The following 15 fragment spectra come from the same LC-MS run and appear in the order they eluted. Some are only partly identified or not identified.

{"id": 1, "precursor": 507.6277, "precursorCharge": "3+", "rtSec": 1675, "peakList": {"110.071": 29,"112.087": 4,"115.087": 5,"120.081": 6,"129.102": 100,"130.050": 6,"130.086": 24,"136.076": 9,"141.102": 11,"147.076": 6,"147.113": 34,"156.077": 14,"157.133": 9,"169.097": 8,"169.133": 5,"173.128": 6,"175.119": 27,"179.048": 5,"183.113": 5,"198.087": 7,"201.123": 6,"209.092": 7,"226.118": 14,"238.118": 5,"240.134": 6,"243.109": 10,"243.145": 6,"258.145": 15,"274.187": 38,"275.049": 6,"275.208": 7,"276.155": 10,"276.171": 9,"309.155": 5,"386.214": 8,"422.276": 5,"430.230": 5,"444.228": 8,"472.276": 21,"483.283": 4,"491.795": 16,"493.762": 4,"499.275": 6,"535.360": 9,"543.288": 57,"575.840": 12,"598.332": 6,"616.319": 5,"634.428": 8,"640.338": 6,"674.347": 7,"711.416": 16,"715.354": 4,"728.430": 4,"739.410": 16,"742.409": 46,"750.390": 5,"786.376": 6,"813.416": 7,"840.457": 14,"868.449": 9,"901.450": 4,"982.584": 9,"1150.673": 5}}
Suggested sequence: [Carbamidomethyl]-ANKPAPNHVIFKK (0.70); else something else (0.30)
Measured neutral mass: 1519.861 Da
Annotation: 147.11 (y1) | 275.21 (y2) | 422.28 (y3) | 535.36 (y4) | 634.43 (y5) | 982.58 (y8) | 491.80 (y8 2+) | 1150.67 (y10) | 575.84 (y10 2+) | 243.11 (b2) | 750.39 (b7) | 444.23 (b8 2+) | 493.76 (b9 2+) | 129.10 (y1-H2O) | 130.09 (y1-NH3) | 483.28 (y8-NH3 2+) | 226.12 (b4-NH3 2+) | 616.32 (int PAPNHV) | 110.07 (imm H) | 120.08 (imm F)

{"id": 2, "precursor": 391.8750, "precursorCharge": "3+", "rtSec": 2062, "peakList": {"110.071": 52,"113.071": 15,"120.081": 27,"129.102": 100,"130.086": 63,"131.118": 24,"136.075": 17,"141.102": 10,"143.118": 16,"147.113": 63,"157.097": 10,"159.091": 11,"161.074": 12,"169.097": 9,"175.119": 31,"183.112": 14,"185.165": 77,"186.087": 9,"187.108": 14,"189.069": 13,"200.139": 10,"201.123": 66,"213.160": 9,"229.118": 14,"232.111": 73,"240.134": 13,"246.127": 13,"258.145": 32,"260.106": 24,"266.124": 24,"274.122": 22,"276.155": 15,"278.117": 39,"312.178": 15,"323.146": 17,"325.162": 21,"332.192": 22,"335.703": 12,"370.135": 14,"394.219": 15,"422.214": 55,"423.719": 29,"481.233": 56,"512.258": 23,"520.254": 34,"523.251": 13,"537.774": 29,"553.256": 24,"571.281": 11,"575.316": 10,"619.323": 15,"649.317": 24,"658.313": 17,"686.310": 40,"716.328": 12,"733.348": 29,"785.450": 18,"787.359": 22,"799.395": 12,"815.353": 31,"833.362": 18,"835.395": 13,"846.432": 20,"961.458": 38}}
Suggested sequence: VIDIDRGEEK (0.99)
Modifications: none | Bond coverage: 6 of 9 | Measured neutral mass: 1172.603 Da
Annotation: 147.11 (y1) | 276.16 (y2) | 733.35 (y6) | 846.43 (y7) | 423.72 (y7 2+) | 961.46 (y8) | 481.23 (y8 2+) | 537.77 (y9 2+) | 213.16 (b2) | 129.10 (y1-H2O) | 130.09 (y1-NH3) | 258.15 (y2-H2O) | 716.33 (y6-NH3) | 185.17 (a2)

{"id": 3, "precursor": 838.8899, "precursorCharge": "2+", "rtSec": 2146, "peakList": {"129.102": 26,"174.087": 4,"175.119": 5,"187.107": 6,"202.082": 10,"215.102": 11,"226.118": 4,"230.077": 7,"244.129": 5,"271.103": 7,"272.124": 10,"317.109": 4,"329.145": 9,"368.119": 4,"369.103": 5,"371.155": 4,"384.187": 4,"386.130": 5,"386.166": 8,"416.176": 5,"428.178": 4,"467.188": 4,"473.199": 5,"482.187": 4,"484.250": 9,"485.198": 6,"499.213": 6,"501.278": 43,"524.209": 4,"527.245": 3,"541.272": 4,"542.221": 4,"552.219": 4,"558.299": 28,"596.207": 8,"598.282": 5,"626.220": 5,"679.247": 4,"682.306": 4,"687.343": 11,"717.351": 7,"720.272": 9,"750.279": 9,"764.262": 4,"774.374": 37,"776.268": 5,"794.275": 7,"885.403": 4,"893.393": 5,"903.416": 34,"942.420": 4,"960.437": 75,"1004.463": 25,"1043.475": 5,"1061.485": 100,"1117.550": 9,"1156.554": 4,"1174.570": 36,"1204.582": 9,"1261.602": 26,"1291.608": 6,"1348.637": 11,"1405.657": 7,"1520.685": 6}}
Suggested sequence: unidentified
Measured neutral mass: 1675.765 Da

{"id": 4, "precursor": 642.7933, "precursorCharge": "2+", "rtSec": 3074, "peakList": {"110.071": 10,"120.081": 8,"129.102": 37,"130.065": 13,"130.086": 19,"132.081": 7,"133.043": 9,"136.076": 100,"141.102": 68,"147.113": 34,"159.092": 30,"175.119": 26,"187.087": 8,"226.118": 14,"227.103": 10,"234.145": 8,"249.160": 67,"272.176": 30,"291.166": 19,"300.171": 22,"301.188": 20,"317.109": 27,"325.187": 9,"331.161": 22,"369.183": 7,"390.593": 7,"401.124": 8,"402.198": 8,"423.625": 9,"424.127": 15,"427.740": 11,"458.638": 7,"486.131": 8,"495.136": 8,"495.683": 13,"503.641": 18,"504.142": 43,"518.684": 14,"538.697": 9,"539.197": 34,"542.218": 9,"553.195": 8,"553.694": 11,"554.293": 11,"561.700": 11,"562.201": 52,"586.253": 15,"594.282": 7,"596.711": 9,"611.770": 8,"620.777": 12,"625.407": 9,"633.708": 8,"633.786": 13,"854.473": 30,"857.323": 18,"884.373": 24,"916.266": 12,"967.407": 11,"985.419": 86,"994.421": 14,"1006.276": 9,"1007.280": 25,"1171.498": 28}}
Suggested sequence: IWTNIDNDGSK with a sodium ion in place of a proton (+21.982 Da) (unlocalised) (0.90)
Measured neutral mass: 1283.572 Da
Annotation: 147.11 (y1) | 234.15 (y2) | 291.17 (y3) | 542.22 (y5) | 884.37 (y8) | 985.42 (y9) | 1171.50 (y10) | 586.25 (y10 2+) | 300.17 (b2) | 994.42 (b8) | 129.10 (y1-H2O) | 130.09 (y1-NH3) | 967.41 (y9-H2O) | 272.18 (a2) | 633.79 (prec-H2O 2+) | 159.09 (imm W)

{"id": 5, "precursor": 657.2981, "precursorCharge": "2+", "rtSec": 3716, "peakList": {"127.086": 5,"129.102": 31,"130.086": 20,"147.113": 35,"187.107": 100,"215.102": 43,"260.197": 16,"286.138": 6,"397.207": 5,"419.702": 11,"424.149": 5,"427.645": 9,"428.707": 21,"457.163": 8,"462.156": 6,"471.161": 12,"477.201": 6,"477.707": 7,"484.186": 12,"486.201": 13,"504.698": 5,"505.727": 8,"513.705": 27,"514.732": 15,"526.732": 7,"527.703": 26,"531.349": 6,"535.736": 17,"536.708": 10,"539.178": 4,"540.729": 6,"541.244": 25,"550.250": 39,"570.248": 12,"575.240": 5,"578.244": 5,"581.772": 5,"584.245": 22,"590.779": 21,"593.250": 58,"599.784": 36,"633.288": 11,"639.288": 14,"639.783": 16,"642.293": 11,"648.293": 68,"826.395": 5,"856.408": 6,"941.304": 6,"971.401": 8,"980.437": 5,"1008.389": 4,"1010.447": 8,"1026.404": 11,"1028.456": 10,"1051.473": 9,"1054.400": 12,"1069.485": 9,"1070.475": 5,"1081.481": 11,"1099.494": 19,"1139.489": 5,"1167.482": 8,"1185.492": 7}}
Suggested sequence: DVAGDASESALLK with a calcium ion in place of two protons (+37.947 Da); the site is not settled (0.90)
Measured neutral mass: 1312.582 Da
Annotation: 147.11 (y1) | 260.20 (y2) | 531.35 (y5) | 856.41 (y8) | 428.71 (y8 2+) | 1028.46 (y10) | 514.73 (y10 2+) | 1099.49 (y11) | 550.25 (y11 2+) | 599.78 (y12 2+) | 215.10 (b2) | 286.14 (b3) | 1054.40 (b11) | 1167.48 (b12) | 129.10 (y1-H2O) | 130.09 (y1-NH3) | 419.70 (y8-H2O 2+) | 477.71 (y9-NH3 2+) | 1010.45 (y10-H2O) | 505.73 (y10-H2O 2+) | 1081.48 (y11-H2O) | 541.24 (y11-H2O 2+) | 590.78 (y12-H2O 2+) | 187.11 (a2) | 1026.40 (a11) | 1139.49 (a12) | 648.29 (prec-H2O 2+)

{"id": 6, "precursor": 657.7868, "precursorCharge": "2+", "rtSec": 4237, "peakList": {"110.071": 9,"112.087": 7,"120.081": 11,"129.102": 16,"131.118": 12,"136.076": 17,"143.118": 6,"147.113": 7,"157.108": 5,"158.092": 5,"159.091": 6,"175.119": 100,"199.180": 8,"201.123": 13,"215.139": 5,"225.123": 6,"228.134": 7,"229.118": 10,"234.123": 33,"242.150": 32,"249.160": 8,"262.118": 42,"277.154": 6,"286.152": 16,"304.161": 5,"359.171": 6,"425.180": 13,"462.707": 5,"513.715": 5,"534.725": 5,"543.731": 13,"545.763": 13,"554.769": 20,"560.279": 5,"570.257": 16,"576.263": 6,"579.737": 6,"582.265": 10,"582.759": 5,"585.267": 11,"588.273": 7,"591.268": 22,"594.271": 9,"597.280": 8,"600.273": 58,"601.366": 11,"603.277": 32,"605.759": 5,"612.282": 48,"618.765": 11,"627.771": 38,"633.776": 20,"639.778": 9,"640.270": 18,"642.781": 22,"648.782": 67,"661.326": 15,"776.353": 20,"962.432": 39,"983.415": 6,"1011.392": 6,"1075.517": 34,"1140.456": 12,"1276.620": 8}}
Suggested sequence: unassigned
Measured neutral mass: 1313.559 Da

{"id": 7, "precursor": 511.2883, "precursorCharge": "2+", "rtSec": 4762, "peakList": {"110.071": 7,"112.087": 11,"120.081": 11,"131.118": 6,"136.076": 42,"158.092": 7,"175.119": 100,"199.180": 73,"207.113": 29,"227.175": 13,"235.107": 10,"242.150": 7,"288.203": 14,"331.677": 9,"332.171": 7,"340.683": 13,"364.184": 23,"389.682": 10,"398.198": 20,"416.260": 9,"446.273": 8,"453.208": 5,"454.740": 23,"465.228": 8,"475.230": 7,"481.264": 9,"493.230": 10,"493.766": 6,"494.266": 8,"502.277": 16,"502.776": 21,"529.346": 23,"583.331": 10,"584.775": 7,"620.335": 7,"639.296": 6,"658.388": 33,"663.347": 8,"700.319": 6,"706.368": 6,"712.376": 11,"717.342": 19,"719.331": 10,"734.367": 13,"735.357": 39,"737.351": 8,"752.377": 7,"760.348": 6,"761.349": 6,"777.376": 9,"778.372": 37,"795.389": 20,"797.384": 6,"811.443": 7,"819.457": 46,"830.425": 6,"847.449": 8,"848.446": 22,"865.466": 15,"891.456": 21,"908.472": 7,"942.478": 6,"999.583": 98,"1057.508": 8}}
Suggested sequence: LLDELQLR with a sodium ion in place of a proton (+21.982 Da); the site is not settled (0.90)
Measured neutral mass: 1020.562 Da
Annotation: 175.12 (y1) | 288.20 (y2) | 416.26 (y3) | 529.35 (y4) | 658.39 (y5) | 795.39 (y6) | 398.20 (y6 2+) | 908.47 (y7) | 454.74 (y7 2+) | 227.18 (b2) | 364.18 (b3) | 493.23 (b4) | 734.37 (b6) | 847.45 (b7) | 158.09 (y1-NH3) | 777.38 (y6-H2O) | 778.37 (y6-NH3) | 389.68 (y6-NH3 2+) | 891.46 (y7-NH3) | 717.34 (b6-NH3) | 830.43 (b7-NH3) | 199.18 (a2) | 465.23 (a4) | 706.37 (a6) | 819.46 (a7) | 502.28 (prec-H2O 2+) | 502.78 (prec-NH3 2+) | 242.15 (int LQ) | 112.09 (imm R-NH3)

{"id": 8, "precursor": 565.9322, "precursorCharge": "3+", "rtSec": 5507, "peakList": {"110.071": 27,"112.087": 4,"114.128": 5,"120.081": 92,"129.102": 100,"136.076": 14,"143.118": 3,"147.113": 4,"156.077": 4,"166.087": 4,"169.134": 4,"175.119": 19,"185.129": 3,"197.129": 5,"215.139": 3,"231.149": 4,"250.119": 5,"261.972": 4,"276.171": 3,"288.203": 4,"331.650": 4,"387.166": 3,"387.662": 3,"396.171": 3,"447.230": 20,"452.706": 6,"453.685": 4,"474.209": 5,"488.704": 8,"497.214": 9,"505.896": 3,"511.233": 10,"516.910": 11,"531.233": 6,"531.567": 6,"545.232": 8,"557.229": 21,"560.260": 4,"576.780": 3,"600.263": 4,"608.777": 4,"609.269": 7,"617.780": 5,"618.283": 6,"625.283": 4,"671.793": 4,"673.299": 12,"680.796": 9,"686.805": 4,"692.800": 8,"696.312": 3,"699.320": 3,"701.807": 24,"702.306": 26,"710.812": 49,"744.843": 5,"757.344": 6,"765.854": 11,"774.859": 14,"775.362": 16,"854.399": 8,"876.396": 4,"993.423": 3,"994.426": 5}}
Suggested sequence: no peptide assigned
Measured neutral mass: 1694.775 Da

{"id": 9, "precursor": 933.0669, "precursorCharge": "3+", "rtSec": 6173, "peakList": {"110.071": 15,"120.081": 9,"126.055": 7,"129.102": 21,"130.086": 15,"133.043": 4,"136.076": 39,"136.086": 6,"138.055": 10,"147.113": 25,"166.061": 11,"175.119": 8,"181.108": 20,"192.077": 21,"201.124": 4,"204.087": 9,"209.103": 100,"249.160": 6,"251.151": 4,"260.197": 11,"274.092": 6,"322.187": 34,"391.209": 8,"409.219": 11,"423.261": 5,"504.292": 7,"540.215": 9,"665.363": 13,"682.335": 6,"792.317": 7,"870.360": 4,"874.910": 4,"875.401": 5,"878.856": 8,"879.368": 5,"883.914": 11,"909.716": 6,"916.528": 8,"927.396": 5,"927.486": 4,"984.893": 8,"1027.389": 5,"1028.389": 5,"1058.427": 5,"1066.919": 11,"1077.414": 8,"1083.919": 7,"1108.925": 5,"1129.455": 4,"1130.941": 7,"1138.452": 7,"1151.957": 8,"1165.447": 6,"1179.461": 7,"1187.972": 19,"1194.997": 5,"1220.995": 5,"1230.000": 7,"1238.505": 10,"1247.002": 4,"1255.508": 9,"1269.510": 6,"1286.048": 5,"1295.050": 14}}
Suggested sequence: AHLSIC[Carbamidomethyl]FPDYNGPNTYEDAGNYIK plus a calcium ion in place of two protons (+37.947 Da), site not determined (0.90)
Measured neutral mass: 2796.179 Da
Annotation: 147.11 (y1) | 260.20 (y2) | 423.26 (y3) | 665.36 (y6) | 984.89 (y17 2+) | 1058.43 (y18 2+) | 1138.45 (y19 2+) | 1195.00 (y20 2+) | 1238.51 (y21 2+) | 1295.05 (y22 2+) | 209.10 (b2) | 322.19 (b3) | 409.22 (b4) | 682.34 (b6) | 540.22 (b9 2+) | 1066.92 (b18 2+) | 1130.94 (b20 2+) | 1187.97 (b21 2+) | 1269.51 (b22 2+) | 129.10 (y1-H2O) | 130.09 (y1-NH3) | 1129.46 (y19-H2O 2+) | 1230.00 (y21-NH3 2+) | 1286.05 (y22-H2O 2+) | 391.21 (b4-H2O) | 504.29 (b5-H2O) | 1179.46 (b21-NH3 2+) | 181.11 (a2) | 927.40 (prec-NH3 3+) | 201.12 (int LS) | 251.15 (int HL) | 110.07 (imm H) | 120.08 (imm F) | 133.04 (imm C(cam)) | 136.08 (imm Y)

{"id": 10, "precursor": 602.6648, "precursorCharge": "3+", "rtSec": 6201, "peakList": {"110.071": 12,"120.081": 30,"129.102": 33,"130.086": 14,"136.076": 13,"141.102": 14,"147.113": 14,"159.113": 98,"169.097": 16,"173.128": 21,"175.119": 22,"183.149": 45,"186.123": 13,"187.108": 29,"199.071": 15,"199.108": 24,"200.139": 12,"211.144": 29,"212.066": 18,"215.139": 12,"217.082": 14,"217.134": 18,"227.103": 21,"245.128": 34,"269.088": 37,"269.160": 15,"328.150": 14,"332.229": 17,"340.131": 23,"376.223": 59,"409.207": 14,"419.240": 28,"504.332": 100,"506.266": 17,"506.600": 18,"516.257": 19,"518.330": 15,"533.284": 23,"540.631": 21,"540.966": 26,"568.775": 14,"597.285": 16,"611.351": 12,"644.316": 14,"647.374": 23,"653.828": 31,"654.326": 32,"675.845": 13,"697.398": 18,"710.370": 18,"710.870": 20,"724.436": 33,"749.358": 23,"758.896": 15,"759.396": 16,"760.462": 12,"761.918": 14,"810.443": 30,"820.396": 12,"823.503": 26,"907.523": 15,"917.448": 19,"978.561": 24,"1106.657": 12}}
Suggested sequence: SVPETWKAFLESVK[Carbamidomethyl]K (0.90)
Modifications: carbamidomethylation on K14 | Bond coverage: 11 of 14 | Measured neutral mass: 1804.973 Da
Annotation: 147.11 (y1) | 332.23 (y2) | 518.33 (y4) | 647.37 (y5) | 760.46 (y6) | 907.52 (y7) | 978.56 (y8) | 1106.66 (y9) | 697.40 (y11 2+) | 761.92 (y12 2+) | 810.44 (y13 2+) | 540.63 (y13 3+) | 187.11 (b2) | 129.10 (y1-H2O) | 130.09 (y1-NH3) | 169.10 (b2-H2O) | 159.11 (a2) | 328.15 (int PET) | 533.28 (int WKAF) | 120.08 (imm F) | 540.97 (y13 3+ 13C)

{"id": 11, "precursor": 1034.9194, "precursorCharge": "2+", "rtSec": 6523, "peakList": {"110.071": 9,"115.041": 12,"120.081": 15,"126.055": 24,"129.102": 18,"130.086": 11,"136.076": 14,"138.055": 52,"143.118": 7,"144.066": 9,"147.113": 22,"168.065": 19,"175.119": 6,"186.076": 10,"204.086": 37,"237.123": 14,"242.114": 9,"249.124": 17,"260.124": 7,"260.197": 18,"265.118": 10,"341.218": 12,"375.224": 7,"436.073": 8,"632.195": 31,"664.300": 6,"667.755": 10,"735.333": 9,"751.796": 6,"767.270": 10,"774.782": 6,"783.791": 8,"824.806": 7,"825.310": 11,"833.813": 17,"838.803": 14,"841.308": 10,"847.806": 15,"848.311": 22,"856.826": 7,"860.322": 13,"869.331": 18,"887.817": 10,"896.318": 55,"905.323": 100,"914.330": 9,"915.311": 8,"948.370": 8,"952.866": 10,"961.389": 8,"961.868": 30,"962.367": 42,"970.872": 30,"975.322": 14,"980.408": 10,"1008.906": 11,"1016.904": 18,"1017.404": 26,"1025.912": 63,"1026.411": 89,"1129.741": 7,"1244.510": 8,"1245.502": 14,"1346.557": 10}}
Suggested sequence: EFSGENLGFWEAC[Carbamidomethyl]EDLK plus a calcium ion in place of two protons (+37.947 Da), site not determined (0.40); else something else (0.60)
Measured neutral mass: 2067.824 Da
Annotation: 147.11 (y1) | 260.20 (y2) | 375.22 (y3) | 664.30 (y5) | 735.33 (y6) | 129.10 (y1-H2O) | 130.09 (y1-NH3) | 961.39 (y16-H2O 2+) | 249.12 (a2) | 1025.91 (prec-H2O 2+) | 1026.41 (prec-NH3 2+) | 120.08 (imm F)

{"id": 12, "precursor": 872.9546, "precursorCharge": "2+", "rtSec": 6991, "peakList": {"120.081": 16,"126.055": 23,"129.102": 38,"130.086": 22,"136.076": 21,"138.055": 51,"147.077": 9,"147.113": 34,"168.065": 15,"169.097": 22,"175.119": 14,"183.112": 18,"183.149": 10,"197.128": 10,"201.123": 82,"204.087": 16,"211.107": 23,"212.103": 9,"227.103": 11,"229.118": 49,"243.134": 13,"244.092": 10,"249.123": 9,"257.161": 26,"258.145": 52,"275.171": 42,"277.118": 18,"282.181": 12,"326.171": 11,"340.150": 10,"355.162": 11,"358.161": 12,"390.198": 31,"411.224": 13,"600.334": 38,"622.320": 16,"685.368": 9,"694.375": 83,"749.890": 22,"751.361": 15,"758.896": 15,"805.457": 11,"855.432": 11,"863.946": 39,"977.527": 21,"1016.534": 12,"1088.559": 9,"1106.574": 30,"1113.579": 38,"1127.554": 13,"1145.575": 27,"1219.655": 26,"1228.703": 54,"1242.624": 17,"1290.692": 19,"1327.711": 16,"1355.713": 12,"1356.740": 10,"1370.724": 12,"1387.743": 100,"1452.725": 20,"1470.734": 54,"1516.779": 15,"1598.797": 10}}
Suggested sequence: EVEPALELLEPIDQK plus a sodium ion in place of a proton (+21.982 Da), site not determined (0.90)
Measured neutral mass: 1743.895 Da
Annotation: 147.11 (y1) | 275.17 (y2) | 390.20 (y3) | 600.33 (y5) | 751.36 (y6) | 977.53 (y8) | 1106.57 (y9) | 1219.66 (y10) | 1290.69 (y11) | 1387.74 (y12) | 694.38 (y12 2+) | 1516.78 (y13) | 758.90 (y13 2+) | 229.12 (b2) | 358.16 (b3) | 1145.58 (b10) | 1242.62 (b11) | 1355.71 (b12) | 1470.73 (b13) | 1598.80 (b14) | 129.10 (y1-H2O) | 130.09 (y1-NH3) | 257.16 (y2-H2O) | 258.15 (y2-NH3) | 1088.56 (y9-H2O) | 1370.72 (y12-NH3) | 685.37 (y12-H2O 2+) | 749.89 (y13-H2O 2+) | 211.11 (b2-H2O) | 340.15 (b3-H2O) | 1127.55 (b10-H2O) | 1452.73 (b13-H2O) | 201.12 (a2) | 1327.71 (a12) | 863.95 (prec-H2O 2+) | 169.10 (int PA) | 227.10 (int EP) | 243.13 (int LE) | 244.09 (int DQ) | 282.18 (int PAL) | 326.17 (int VEP) | 411.22 (int EPAL)

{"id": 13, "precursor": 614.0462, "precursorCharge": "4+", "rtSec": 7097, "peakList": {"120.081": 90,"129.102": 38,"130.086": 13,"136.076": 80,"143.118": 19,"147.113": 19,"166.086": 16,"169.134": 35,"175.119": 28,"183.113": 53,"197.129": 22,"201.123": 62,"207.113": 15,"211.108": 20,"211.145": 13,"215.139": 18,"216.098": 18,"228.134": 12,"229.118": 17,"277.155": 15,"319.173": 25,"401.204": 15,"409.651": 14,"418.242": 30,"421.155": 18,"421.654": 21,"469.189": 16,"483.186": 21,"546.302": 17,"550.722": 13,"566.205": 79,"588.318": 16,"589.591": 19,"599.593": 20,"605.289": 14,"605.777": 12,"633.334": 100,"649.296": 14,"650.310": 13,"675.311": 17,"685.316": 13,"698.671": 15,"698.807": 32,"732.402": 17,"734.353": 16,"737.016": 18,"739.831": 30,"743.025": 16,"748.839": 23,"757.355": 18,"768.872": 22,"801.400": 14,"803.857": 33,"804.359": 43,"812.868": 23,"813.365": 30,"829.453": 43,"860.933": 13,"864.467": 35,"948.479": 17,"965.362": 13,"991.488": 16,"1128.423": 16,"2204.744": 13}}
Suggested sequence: EVNENFAIDLIAEQPVSQVGSR plus a calcium ion in place of two protons (+37.947 Da), site not determined (0.90)
Measured neutral mass: 2452.156 Da
Annotation: 175.12 (y1) | 319.17 (y3) | 418.24 (y4) | 546.30 (y5) | 633.33 (y6) | 732.40 (y7) | 829.45 (y8) | 768.87 (y14 2+) | 860.93 (y16 2+) | 991.49 (y18 2+) | 229.12 (b2) | 804.36 (b7) | 211.11 (b2-H2O) | 201.12 (a2) | 120.08 (imm F)

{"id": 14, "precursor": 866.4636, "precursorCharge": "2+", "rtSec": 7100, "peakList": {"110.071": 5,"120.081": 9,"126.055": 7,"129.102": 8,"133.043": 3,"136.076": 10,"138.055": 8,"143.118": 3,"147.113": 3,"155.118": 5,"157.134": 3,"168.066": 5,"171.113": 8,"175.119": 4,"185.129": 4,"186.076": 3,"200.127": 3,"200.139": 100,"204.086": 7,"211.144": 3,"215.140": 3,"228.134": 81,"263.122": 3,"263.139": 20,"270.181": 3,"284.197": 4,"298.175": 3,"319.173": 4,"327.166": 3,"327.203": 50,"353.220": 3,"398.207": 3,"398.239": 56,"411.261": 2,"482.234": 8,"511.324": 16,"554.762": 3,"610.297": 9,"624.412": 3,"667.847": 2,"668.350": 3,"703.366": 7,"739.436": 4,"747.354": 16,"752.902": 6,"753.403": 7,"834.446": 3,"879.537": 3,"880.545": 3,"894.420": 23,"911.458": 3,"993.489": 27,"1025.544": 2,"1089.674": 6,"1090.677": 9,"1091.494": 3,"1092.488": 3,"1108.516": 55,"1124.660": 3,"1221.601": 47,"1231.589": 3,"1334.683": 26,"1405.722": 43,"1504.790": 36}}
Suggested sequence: [Carbamidomethyl]-AVVALIDVFHQYSGR (0.70); else something else (0.30)
Measured neutral mass: 1730.913 Da
Annotation: 175.12 (y1) | 319.17 (y3) | 482.23 (y4) | 610.30 (y5) | 747.35 (y6) | 894.42 (y7) | 993.49 (y8) | 1108.52 (y9) | 554.76 (y9 2+) | 1221.60 (y10) | 1334.68 (y11) | 667.85 (y11 2+) | 1405.72 (y12) | 703.37 (y12 2+) | 1504.79 (y13) | 752.90 (y13 2+) | 228.13 (b2) | 327.20 (b3) | 398.24 (b4) | 511.32 (b5) | 624.41 (b6) | 739.44 (b7) | 1091.49 (y9-NH3) | 200.14 (a2) | 143.12 (int VA-CO) | 157.13 (int AL-CO) | 171.11 (int VA) | 185.13 (int AL) | 270.18 (int VVA) | 284.20 (int VAL) | 110.07 (imm H) | 120.08 (imm F) | 136.08 (imm Y) | 668.35 (y11 2+ 13C) | 753.40 (y13 2+ 13C)

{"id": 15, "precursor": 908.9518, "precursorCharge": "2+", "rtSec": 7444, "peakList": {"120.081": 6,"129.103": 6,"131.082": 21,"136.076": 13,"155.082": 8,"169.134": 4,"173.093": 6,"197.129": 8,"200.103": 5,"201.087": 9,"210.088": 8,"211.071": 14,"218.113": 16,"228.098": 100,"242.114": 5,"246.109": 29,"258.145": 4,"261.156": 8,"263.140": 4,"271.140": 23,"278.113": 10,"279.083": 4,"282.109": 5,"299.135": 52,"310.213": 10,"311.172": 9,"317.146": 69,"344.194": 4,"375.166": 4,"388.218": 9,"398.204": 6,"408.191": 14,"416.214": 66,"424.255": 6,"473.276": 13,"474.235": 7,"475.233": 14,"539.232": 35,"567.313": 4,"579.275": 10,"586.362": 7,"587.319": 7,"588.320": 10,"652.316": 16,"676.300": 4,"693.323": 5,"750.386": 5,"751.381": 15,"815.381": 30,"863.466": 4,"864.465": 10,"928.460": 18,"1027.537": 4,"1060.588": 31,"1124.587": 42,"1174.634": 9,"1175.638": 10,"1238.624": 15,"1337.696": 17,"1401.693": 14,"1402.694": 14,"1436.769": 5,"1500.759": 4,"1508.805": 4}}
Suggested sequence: [Carbamidomethyl]-TSAVYNPVIYIMM[Oxidation]NK (0.70); else something else (0.30)
Measured neutral mass: 1815.889 Da
Annotation: 261.16 (y2) | 408.19 (y3) | 539.23 (y4) | 652.32 (y5) | 815.38 (y6) | 928.46 (y7) | 1027.54 (y8) | 1124.59 (y9) | 1238.62 (y10) | 1401.69 (y11) | 1500.76 (y12) | 246.11 (b2) | 317.15 (b3) | 416.21 (b4) | 579.28 (b5) | 693.32 (b6) | 129.10 (y1-H2O) | 344.19 (y3-CH4SO) | 475.23 (y4-CH4SO) | 588.32 (y5-CH4SO) | 751.38 (y6-CH4SO) | 864.47 (y7-CH4SO) | 1060.59 (y9-CH4SO) | 1174.63 (y10-CH4SO) | 1337.70 (y11-CH4SO) | 1436.77 (y12-CH4SO) | 228.10 (b2-H2O) | 299.14 (b3-H2O) | 398.20 (b4-H2O) | 676.30 (b6-NH3) | 131.08 (a1) | 218.11 (a2) | 388.22 (a4) | 169.13 (int PV-CO) | 197.13 (int PV) | 258.15 (int SAV) | 263.14 (int VY) | 278.11 (int YN) | 279.08 (int MM[Oxidation]) | 310.21 (int PVI) | 311.17 (int NPV) | 375.17 (int YNP) | 424.26 (int NPVI) | 473.28 (int PVIY) | 474.24 (int VYNP) | 586.36 (int PVIYI) | 136.08 (imm Y) | 1175.64 (y10-CH4SO 13C) | 1402.69 (y11 13C)

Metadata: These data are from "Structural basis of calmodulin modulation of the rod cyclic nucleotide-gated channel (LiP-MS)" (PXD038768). Sample organism: Bos taurus. The proteins had been digested by trypsin. Spectra were acquired by HCD fragmentation; the instrument was Orbitrap Exploris 480.